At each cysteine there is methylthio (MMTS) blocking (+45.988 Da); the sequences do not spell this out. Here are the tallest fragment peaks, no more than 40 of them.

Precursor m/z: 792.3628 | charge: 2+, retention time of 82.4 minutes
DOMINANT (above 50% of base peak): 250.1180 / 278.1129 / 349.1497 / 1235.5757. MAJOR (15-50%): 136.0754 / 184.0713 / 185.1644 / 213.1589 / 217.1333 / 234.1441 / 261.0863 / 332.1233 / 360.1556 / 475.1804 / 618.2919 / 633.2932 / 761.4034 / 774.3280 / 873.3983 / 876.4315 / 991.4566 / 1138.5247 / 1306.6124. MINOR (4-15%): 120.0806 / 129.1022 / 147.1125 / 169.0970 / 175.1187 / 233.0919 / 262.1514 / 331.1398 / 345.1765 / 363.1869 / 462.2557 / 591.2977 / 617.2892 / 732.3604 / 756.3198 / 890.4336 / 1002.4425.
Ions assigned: imm F (120.08), y1-18 (129.10), imm Y (136.08), y1 (147.11), int. AP (169.10), y2 (234.14), a2 (250.12), b2-17 (261.09), b2 (278.11), b3-18 (331.14), b3-17 (332.12), y3-18 (345.18), b3 (349.15), int. PFD (360.16), y3 (363.19), y4 (462.26), int. PFDD (475.18), y5 (591.30), y11(2+) (618.29), y7 (761.40), y8 (876.43), y9 (991.46), y10 (1138.52), y11 (1235.58), y12 (1306.61)
First choice: NYAPFDDGLEVESK (very strong, 99%)
PTMs: none | Chemical formula: C70H102N16O26 | Theoretical neutral mass: 1582.7151 Da | Mass error: -2.6 ppm | Backbone bonds with an ion: 11 of 13 | Source protein: Fatty acid desaturase domain-containing protein (AXG93_2278s1000, A0A176WI48) | Position in protein: 435-448 | Species: Marchantia polymorpha | Order not shown by the fragments: N1-Y2, G8-L9

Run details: Sampled organism(s): Marchantia polymorpha. The enzyme used for digestion was trypsin. Peptides were fragmented with HCD and the spectra were recorded on Orbitrap Exploris 480.